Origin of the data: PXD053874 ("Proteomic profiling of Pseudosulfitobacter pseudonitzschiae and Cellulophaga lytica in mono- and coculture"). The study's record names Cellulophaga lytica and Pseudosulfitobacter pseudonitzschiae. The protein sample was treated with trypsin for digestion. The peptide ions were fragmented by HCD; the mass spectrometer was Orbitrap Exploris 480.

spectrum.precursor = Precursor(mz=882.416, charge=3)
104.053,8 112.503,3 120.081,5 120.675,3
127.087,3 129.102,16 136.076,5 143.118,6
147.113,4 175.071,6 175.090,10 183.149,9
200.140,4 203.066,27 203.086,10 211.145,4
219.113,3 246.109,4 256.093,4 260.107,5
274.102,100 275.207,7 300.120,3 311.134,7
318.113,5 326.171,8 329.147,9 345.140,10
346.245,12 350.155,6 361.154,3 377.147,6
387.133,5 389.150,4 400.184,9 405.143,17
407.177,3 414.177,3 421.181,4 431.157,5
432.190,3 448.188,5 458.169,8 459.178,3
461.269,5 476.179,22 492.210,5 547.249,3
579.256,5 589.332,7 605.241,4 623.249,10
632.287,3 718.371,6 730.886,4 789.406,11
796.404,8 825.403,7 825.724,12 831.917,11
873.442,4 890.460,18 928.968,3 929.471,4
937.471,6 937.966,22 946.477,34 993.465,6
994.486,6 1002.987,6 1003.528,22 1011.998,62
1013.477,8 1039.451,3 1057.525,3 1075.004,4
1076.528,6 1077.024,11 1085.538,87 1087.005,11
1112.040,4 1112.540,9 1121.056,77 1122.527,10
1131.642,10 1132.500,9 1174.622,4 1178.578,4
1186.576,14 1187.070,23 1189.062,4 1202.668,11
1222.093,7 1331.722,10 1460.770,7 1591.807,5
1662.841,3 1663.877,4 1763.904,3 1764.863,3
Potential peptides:
* SDAMAFMQTAMEEAKLTAEQDAKK: very strong, 99%
Modifications: none
Chemical formula: C110H181N29O40S3
Calculated mass: 2644.2183 Da
Explained intensity: 81%
Cleavages seen: 22 of 23
Measured neutral mass: 2644.226 Da
Residues the ladder does not order: S1-D2
Peak annotations: 274.10 [b3], 1085.54 [y19^2], 1121.06 [y20^2], 1012.00 [y18^2], 946.48 [y17^2], 203.07 [b2], 1187.07 [y21^2+i], 937.97 [y17-17^2], 476.18 [b5], 1003.53 [y9], 890.46 [y8], 405.14 [b4], 129.10 [y1-18], 1186.58 [y21^2], 346.25 [y3], 1202.67 [y11], 789.41 [y7], 831.92 [y15^2], 1077.02 [y19-17^2], 1131.64 [y10], 623.25 [b6], 203.09 [int. AM], 1331.72 [y12], 175.09 [int. AM-28], 1112.54 [y20-17^2], 329.15 [int. AEQ], 104.05 [immonium M], 796.40 [y14^2], 458.17 [b5-18], 275.21 [y2], 311.13 [int. AEQ-18], 1460.77 [y13], 589.33 [y5], 1222.09 [y22^2], 1076.53 [y19-18^2], 1002.99 [y18-18^2], 937.47 [y17-18^2], 718.37 [y6], 377.15 [a4], 350.16 [int. MAF], 175.07 [a2], 387.13 [b4-18], 448.19 [a5], 1591.81 [y14], 318.11 [int. DAM], 260.11 [int. MQ], 120.08 [immonium F], 461.27 [y4], 147.11 [y1], 605.24 [b6-18], 256.09 [b3-18], 389.15 [int. DAMA], 200.14 [int. AK], 1112.04 [y20-18^2], 730.89 [y13^2], 873.44 [y8-17], 246.11 [a3], 219.11 [int. AF], 1662.84 [y15], 1763.90 [y16], 361.15 [int. MQT], 407.18 [int. FMQ], 432.19 [int. MQTA]